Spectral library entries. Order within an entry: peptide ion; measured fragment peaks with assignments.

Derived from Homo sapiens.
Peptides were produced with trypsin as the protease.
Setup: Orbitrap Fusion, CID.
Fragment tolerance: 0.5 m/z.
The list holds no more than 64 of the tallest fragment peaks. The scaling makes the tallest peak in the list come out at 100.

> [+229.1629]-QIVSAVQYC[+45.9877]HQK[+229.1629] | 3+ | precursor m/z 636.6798
230.09	20	?
320.17	31	?
321.34	47	y3^2
355.73	25	?
358.32	27	b1 or y1-H2O
376.30	100	y1
386.14	12	?
395.53	10	?
411.89	10	?
414.29	51	b6^2
471.34	34	b2
477.04	49	?
486.31	11	y2-H2O
487.29	32	?
493.86	10	?
503.12	10	?
504.28	95	y2
505.08	26	y2 M+1
532.49	26	?
541.86	15	?
545.94	10	?
559.90	17	b8^2
570.24	22	b3
590.99	35	y7^2
604.10	28	?
605.43	11	?
610.08	15	?
615.01	10	?
617.96	14	?
620.24	16	?
627.71	15	?
630.39	34	?
631.03	63	precursor-H2O^3
631.71	23	?
641.29	27	y3
657.63	15	b4
689.34	15	?
702.66	26	?
703.73	16	?
710.34	11	y10-H2O^2 or b5-H2O
711.38	32	?
719.50	36	y10^2
722.92	20	?
728.54	63	b5
733.78	11	?
757.80	11	?
766.73	52	b11^2
767.34	18	?
768.12	10	?
776.09	31	y11^2
790.37	38	y4
791.66	11	?
811.17	11	?
827.83	58	?
831.57	11	?
876.81	59	?
877.60	19	?
931.90	10	?
953.30	16	y5
954.36	11	y5 M+1
955.55	68	b7
1081.33	12	?
1118.68	24	b8
1267.61	23	b9
Confidence: 99%